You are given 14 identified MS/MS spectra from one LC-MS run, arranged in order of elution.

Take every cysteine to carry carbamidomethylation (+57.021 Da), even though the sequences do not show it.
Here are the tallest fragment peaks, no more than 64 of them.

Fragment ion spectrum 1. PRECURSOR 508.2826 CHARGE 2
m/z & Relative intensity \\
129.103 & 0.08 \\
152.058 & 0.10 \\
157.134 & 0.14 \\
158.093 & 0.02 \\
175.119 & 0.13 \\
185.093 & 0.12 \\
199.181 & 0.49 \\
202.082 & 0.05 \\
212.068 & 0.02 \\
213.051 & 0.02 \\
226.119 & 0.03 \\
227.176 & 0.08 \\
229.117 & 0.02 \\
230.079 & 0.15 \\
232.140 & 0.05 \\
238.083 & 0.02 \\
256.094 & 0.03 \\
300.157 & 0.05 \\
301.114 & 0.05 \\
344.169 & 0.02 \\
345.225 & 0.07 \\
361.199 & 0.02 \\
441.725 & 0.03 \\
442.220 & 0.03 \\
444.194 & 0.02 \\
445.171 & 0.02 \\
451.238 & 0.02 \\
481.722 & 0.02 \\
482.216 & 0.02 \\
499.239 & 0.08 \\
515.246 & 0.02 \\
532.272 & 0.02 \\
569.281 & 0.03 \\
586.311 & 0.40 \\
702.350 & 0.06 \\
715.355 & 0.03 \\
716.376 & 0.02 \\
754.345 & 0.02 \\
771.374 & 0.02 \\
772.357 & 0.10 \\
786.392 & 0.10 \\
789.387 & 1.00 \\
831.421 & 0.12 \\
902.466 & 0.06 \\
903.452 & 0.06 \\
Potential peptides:
1. LISNNELGR (prob. 0.99)
Identified fragments: [(158.093, "y1-17"), (175.119, "y1"), (199.181, "a2"), (202.082, "int SN"), (227.176, "b2"), (232.140, "y2"), (300.157, "int ELG"), (345.225, "y3"), (445.171, "int SNNE"), (702.350, "y6"), (771.374, "y7-18"), (772.357, "y7-17"), (789.387, "y7"), (902.466, "y8")]

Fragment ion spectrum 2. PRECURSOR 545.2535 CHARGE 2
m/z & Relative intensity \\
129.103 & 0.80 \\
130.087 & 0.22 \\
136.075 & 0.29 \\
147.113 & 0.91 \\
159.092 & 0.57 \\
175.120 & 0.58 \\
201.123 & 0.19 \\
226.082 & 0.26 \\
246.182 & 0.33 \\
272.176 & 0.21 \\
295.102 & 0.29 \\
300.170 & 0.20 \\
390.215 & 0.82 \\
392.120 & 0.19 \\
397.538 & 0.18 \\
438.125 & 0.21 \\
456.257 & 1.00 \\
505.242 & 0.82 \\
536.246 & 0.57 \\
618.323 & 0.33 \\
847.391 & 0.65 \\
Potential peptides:
1. QNGGDIDGWK (prob. 0.99)
Identified fragments: [(129.103, "y1-18"), (130.087, "y1-17"), (147.113, "y1"), (159.092, "imm W"), (226.082, "b2-17"), (390.215, "y3"), (505.242, "y4"), (536.246, "precursor-18(2+)"), (618.323, "y5"), (847.391, "y8")]

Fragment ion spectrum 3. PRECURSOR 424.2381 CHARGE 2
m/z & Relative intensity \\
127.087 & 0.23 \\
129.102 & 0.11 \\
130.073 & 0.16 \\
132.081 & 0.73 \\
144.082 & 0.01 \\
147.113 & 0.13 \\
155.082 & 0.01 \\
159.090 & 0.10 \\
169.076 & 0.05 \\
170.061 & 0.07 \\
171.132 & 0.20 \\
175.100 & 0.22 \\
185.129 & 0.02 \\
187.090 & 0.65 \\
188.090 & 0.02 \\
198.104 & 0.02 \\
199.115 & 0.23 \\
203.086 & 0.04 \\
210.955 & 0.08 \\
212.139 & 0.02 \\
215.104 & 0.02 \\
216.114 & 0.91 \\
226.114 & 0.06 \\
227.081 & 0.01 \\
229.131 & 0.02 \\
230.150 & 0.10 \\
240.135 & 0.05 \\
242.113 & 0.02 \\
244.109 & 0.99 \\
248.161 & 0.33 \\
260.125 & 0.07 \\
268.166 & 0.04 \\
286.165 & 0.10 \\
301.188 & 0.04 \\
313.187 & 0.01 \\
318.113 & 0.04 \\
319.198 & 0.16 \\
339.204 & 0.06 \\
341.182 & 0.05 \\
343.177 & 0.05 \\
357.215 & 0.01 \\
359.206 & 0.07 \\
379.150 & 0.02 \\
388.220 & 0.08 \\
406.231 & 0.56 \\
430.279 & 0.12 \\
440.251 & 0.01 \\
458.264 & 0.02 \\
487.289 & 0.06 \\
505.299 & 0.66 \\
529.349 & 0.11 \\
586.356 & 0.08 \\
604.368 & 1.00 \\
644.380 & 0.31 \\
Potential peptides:
1. GWVVSATK (prob. 0.99)
Identified fragments: [(129.102, "y1-18"), (147.113, "y1"), (159.090, "imm W"), (216.114, "a2"), (230.150, "y2-18"), (242.113, "int SAT-18"), (244.109, "b2"), (248.161, "y2"), (260.125, "int SAT"), (301.188, "y3-18"), (319.198, "y3"), (343.177, "b3"), (357.215, "int VVSA"), (388.220, "y4-18"), (406.231, "y4"), (487.289, "y5-18"), (505.299, "y5"), (586.356, "y6-18"), (604.368, "y6")]

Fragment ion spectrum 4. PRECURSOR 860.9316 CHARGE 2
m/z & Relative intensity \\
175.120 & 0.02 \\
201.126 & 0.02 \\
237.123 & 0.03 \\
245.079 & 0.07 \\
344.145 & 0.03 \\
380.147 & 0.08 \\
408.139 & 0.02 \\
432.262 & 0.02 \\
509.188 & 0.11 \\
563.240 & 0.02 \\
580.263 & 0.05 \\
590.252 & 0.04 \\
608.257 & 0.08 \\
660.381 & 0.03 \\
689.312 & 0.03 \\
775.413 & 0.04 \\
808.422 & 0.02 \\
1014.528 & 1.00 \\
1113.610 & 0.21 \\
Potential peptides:
1. TYDEVVPAAGATNSAVR (prob. 0.90)
Identified fragments: [(175.120, "y1"), (237.123, "a2"), (245.079, "int DE"), (344.145, "int DEV"), (380.147, "b3"), (408.139, "int YDE"), (432.262, "y4"), (509.188, "b4"), (580.263, "a5"), (590.252, "b5-18"), (608.257, "b5"), (689.312, "b6-18"), (775.413, "y8"), (1014.528, "y11"), (1113.610, "y12")]

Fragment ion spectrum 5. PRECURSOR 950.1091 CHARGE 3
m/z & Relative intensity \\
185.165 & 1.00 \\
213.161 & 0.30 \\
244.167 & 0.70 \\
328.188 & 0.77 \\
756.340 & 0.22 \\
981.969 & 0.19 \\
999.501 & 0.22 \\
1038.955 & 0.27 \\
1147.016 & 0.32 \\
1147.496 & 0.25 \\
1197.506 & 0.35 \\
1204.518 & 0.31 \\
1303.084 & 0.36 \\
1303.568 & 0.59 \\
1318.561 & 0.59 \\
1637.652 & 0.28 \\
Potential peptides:
1. VIDLDTDDYTSRPNEDSPWNRDPK (prob. 0.90)
Identified fragments: [(185.165, "a2"), (213.161, "b2"), (244.167, "y2"), (328.188, "b3"), (999.501, "y8"), (1038.955, "y17(2+)"), (1147.016, "y19(2+)"), (1204.518, "y20(2+)"), (1303.084, "b22(2+)"), (1318.561, "y22(2+)")]

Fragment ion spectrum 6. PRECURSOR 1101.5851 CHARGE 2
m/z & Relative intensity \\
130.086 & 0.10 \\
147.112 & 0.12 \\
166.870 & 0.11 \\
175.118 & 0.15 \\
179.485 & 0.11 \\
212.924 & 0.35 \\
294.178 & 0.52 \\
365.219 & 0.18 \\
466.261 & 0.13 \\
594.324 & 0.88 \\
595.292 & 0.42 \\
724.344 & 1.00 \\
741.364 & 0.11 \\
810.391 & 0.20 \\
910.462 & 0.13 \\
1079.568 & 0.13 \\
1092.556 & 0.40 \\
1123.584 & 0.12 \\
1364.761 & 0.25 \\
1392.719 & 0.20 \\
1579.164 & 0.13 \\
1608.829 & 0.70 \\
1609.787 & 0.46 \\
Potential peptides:
1. SSGPAANRPATIGLVTDGATAFK (prob. 0.90)
Identified fragments: [(130.086, "y1-17"), (147.112, "y1"), (294.178, "y2"), (365.219, "y3"), (466.261, "y4"), (594.324, "y6"), (724.344, "b8-17"), (741.364, "b8"), (810.391, "y8"), (910.462, "b20-18(2+)"), (1079.568, "y11"), (1092.556, "precursor-18(2+)"), (1123.584, "b12"), (1608.829, "b17")]

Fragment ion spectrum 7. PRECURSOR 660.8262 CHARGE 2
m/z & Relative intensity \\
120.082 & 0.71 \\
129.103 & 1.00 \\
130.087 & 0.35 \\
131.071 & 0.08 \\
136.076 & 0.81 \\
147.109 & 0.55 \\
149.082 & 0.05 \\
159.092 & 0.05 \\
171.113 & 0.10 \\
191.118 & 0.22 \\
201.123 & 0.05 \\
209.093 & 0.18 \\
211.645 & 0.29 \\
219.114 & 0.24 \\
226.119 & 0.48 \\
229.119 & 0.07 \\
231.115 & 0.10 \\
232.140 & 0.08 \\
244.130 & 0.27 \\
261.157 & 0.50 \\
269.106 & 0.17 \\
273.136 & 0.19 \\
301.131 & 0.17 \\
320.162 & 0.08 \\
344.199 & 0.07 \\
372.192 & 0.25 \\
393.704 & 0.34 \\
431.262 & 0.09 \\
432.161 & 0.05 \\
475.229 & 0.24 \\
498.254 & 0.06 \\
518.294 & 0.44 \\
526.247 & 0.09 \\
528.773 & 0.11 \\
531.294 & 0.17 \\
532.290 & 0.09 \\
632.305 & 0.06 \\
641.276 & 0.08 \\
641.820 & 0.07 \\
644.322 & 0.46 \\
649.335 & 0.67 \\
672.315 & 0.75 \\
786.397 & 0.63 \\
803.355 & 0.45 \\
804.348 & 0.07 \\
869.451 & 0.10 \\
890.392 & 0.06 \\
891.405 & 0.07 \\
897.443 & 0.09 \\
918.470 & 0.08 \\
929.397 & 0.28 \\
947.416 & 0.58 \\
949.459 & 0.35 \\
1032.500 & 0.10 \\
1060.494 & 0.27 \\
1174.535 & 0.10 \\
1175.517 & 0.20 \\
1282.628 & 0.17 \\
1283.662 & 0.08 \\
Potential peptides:
1. (-17.03)-QFIYHMSGLNK (prob. 0.99)
Identified fragments: [(120.082, "imm F"), (129.103, "y1-18"), (130.087, "y1-17"), (136.076, "imm Y"), (171.113, "int GL"), (231.115, "a2"), (244.130, "y2-17"), (261.157, "y2"), (269.106, "int HM"), (273.136, "int YH-28"), (301.131, "int YH"), (344.199, "a3"), (372.192, "b3"), (393.704, "y7(2+)"), (431.262, "y4"), (475.229, "y8(2+)"), (518.294, "y5"), (632.305, "y6-17"), (644.322, "a5"), (649.335, "y6"), (672.315, "b5"), (786.397, "y7"), (803.355, "b6"), (890.392, "b7"), (929.397, "b8-18"), (947.416, "b8"), (949.459, "y8"), (1032.500, "a9"), (1060.494, "b9"), (1174.535, "b10")]

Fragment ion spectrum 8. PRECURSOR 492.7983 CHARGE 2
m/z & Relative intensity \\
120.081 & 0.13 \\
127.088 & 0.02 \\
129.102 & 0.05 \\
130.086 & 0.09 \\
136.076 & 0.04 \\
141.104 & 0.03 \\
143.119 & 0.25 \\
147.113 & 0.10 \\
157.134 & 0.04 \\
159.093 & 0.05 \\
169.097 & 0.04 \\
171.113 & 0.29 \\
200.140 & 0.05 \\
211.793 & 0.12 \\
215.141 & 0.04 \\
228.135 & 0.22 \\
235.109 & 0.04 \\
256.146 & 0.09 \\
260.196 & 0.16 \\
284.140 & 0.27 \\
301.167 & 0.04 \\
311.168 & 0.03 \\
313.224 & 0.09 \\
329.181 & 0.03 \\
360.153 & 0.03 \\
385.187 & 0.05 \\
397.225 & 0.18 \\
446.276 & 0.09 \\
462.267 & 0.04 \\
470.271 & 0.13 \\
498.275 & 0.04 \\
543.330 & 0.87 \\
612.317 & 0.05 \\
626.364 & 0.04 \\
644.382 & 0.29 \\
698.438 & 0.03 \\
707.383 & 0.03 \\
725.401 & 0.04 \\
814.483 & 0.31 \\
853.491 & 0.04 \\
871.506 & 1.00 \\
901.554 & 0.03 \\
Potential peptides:
1. IGGITPWLK (prob. 0.99)
Identified fragments: [(129.102, "y1-18"), (130.086, "y1-17"), (143.119, "a2"), (147.113, "y1"), (159.093, "imm W"), (171.113, "b2"), (200.140, "a3"), (215.141, "int IT"), (228.135, "b3"), (256.146, "int PW-28"), (260.196, "y2"), (284.140, "int PW"), (329.181, "int GGIT"), (385.187, "int TPW"), (397.225, "int PWL"), (446.276, "y3"), (498.275, "int ITPW"), (543.330, "y4"), (626.364, "y5-18"), (644.382, "y5"), (707.383, "b7-18"), (725.401, "b7"), (814.483, "y7"), (853.491, "y8-18"), (871.506, "y8")]

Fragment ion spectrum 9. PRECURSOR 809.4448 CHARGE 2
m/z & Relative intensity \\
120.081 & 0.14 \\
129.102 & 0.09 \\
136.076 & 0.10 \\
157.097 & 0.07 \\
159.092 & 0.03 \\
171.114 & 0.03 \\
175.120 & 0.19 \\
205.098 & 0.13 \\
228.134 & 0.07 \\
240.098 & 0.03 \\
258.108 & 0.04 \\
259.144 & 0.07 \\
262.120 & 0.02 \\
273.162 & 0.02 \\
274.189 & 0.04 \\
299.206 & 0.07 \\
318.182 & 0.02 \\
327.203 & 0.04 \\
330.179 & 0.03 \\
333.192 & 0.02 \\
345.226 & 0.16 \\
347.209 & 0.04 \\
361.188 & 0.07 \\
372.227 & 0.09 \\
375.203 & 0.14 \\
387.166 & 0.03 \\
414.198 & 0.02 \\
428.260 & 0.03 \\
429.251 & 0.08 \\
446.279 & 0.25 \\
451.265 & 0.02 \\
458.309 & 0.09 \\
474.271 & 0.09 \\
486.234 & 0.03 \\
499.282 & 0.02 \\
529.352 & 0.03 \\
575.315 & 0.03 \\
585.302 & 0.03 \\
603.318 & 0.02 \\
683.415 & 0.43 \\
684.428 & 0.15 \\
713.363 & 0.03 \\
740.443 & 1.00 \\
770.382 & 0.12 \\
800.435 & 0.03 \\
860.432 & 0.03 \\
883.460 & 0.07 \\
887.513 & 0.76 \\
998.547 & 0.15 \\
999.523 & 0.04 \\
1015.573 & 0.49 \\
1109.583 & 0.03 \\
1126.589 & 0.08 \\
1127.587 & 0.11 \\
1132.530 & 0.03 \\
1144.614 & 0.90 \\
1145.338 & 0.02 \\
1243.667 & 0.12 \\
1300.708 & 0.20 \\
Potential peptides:
1. FGLGVEQFGPGAIAVR (prob. 0.99)
Identified fragments: [(120.081, "imm F"), (129.102, "int GV-28"), (157.097, "int GV"), (171.114, "int GL"), (175.120, "y1"), (205.098, "b2"), (228.134, "int GLG"), (240.098, "int EQ-18"), (258.108, "int EQ"), (274.189, "y2"), (318.182, "b3"), (327.203, "int GLGV"), (345.226, "y3"), (347.209, "a4"), (375.203, "b4"), (414.198, "int GVEQ"), (446.279, "a5"), (458.309, "y4"), (474.271, "b5"), (529.352, "y5"), (585.302, "b6-18"), (603.318, "b6"), (683.415, "y7"), (713.363, "b7-18"), (740.443, "y8"), (800.435, "precursor-18(2+)"), (860.432, "b8-18"), (887.513, "y9"), (998.547, "y10-17"), (1015.573, "y10"), (1127.587, "y11-17"), (1144.614, "y11"), (1300.708, "y13")]

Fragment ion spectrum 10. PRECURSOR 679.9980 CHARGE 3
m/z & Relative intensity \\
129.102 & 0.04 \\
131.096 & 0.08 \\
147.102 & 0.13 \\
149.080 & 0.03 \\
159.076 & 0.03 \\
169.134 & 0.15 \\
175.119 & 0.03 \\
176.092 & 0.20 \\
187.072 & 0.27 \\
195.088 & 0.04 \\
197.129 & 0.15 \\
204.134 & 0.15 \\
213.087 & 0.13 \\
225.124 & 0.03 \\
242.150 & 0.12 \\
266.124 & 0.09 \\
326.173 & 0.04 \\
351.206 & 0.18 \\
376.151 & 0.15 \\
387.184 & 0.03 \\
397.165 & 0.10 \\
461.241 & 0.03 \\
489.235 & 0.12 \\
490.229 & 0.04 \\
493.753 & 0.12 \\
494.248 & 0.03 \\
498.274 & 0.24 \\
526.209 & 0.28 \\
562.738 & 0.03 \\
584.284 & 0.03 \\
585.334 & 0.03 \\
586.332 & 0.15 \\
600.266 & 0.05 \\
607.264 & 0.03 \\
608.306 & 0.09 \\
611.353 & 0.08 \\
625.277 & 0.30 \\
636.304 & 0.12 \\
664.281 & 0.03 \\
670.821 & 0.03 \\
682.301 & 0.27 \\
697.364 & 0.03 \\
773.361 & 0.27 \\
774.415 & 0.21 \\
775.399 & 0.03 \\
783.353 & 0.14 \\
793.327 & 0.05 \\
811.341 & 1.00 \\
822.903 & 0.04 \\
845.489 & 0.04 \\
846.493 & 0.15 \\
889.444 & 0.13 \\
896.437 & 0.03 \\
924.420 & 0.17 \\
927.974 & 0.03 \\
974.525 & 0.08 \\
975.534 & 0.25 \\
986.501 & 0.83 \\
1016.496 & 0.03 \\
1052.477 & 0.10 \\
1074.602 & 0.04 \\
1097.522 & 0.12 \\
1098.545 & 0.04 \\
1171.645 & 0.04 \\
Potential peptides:
1. HGAMEVGELQPDYLFFGK (prob. 0.99)
Identified fragments: [(129.102, "y1-18"), (159.076, "int GE-28"), (187.072, "int GE"), (195.088, "b2"), (204.134, "y2"), (213.087, "int PD"), (242.150, "int LQ"), (266.124, "b3"), (351.206, "y3"), (376.151, "int PDY"), (397.165, "b4"), (489.235, "int PDYL"), (493.753, "y8(2+)"), (498.274, "y4"), (526.209, "b5"), (607.264, "b6-18"), (611.353, "y5"), (625.277, "b6"), (636.304, "int PDYLF"), (664.281, "b7-18"), (682.301, "b7"), (774.415, "y6"), (793.327, "b8-18"), (811.341, "b8"), (889.444, "y7"), (924.420, "b9"), (986.501, "y8"), (1052.477, "b10"), (1097.522, "y9-17")]

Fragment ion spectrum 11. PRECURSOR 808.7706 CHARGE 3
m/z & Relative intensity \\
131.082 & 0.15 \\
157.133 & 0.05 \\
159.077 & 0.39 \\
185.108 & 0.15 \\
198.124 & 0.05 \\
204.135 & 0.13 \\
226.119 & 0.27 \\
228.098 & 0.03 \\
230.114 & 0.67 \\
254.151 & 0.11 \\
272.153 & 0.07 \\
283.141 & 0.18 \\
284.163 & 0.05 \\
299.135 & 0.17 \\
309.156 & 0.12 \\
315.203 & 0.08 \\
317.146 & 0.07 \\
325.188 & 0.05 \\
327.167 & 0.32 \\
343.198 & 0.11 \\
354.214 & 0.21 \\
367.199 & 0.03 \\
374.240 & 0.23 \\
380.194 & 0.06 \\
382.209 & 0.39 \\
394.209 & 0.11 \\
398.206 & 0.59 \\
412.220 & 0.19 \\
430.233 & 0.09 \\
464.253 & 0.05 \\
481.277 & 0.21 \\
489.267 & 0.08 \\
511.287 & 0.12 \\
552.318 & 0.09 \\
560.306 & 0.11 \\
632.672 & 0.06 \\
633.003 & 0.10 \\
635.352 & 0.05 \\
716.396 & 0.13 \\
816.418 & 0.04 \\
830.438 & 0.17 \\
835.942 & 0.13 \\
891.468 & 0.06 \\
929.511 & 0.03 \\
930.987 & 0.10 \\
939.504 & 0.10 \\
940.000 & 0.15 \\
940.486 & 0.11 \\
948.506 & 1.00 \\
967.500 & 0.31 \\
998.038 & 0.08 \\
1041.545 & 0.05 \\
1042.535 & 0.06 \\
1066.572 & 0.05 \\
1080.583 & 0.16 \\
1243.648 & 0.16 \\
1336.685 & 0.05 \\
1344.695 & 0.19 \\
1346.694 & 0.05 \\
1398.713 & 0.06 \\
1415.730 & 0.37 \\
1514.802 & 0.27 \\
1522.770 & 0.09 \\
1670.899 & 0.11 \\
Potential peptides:
1. SAALSVPQGVVATYIHNGVADGLGK (prob. 0.99)
Identified fragments: [(131.082, "a2"), (159.077, "b2"), (198.124, "int PQ-28"), (204.135, "y2"), (226.119, "int PQ"), (230.114, "b3"), (283.141, "int PQG"), (284.163, "int SVP"), (315.203, "a4"), (325.188, "b4-18"), (343.198, "b4"), (374.240, "y4"), (382.209, "int VPQG"), (412.220, "b5-18"), (430.233, "b5"), (481.277, "int PQGVV"), (489.267, "y5"), (511.287, "b6-18"), (552.318, "int PQGVVA"), (560.306, "y6"), (716.396, "y8"), (830.438, "y9"), (835.942, "y17(2+)"), (891.468, "y18-17(2+)"), (939.504, "y19-18(2+)"), (940.000, "y19-18(2+)+i"), (948.506, "y19(2+)"), (967.500, "y10"), (998.038, "y20(2+)"), (1080.583, "y11"), (1243.648, "y12"), (1398.713, "y14-17"), (1415.730, "y14"), (1514.802, "y15"), (1670.899, "y17")]

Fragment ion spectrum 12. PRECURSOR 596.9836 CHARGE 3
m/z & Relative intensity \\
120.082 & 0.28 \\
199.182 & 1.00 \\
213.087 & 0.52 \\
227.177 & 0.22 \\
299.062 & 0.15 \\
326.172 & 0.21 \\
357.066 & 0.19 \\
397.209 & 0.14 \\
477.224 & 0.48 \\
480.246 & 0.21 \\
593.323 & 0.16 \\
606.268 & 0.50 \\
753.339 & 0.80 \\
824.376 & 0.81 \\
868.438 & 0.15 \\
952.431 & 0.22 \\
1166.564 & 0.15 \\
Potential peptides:
1. LIPDIATLQAFECAAR (prob. 0.90)
Identified fragments: [(120.082, "imm F"), (199.182, "a2"), (213.087, "int PD"), (227.177, "b2"), (326.172, "int IPD"), (397.209, "int PDIA"), (477.224, "y4"), (606.268, "y5"), (753.339, "y6"), (824.376, "y7"), (952.431, "y8"), (1166.564, "y10")]

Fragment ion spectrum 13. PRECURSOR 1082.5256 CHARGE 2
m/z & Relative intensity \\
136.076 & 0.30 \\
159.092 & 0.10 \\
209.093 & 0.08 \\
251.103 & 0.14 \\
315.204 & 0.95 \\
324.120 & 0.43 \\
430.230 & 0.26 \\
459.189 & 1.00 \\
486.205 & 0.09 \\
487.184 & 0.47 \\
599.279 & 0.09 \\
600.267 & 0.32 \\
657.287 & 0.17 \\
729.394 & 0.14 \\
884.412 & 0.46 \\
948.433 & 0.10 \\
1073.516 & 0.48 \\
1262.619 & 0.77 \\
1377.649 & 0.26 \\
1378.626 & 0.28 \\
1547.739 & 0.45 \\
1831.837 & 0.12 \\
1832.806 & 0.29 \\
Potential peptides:
1. QPDYLGIDPYSWWIDPAK (prob. 0.90)
Identified fragments: [(136.076, "imm Y"), (159.092, "imm W"), (209.093, "b2-17"), (251.103, "int YS"), (315.204, "y3"), (324.120, "b3-17"), (430.230, "y4"), (487.184, "b4-17"), (599.279, "b5-18"), (600.267, "b5-17"), (657.287, "b6-17"), (729.394, "y6"), (884.412, "b8-18"), (1073.516, "precursor-18(2+)"), (1262.619, "y10"), (1377.649, "y11"), (1831.837, "b15-18"), (1832.806, "b15-17")]

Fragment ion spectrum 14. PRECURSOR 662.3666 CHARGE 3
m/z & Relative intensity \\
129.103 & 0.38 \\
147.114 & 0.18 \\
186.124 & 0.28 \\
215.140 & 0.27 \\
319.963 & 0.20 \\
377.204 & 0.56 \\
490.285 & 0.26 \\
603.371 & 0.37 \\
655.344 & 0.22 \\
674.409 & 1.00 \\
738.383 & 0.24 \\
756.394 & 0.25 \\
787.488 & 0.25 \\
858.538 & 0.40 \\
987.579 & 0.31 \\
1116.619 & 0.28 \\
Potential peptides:
1. GKDPASVTLEEALALITEK (prob. 0.99)
Identified fragments: [(129.103, "y1-18"), (147.114, "y1"), (186.124, "b2"), (215.140, "int TL"), (377.204, "y3"), (490.285, "y4"), (603.371, "y5"), (655.344, "b7"), (674.409, "y6"), (738.383, "b8-18"), (756.394, "b8"), (787.488, "y7"), (858.538, "y8"), (987.579, "y9"), (1116.619, "y10")]

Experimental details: The sample derives from Brucella abortus. Sample details: strain: 104-M; material: cells. Enzyme used for proteolysis: trypsin. The spectra were recorded on Q Exactive.